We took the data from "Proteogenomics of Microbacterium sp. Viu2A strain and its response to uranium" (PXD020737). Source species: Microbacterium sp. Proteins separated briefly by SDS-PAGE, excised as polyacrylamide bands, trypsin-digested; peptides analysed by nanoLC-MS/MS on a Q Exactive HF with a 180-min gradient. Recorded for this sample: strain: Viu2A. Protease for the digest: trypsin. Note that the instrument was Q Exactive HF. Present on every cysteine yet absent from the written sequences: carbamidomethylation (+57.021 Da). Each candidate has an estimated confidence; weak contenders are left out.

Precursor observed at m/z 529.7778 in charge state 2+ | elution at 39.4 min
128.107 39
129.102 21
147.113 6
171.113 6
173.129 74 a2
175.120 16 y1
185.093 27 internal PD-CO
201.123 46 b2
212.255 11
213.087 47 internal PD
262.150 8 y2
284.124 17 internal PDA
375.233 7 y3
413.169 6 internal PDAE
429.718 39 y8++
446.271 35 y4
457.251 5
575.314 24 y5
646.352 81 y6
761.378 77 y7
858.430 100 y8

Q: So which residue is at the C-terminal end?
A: Arginine (R)

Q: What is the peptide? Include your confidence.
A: VTPDAEALSR - 99%

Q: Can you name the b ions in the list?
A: b2.

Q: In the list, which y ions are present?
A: y1, y2, y3, y4, y5, y6, y7 and y8.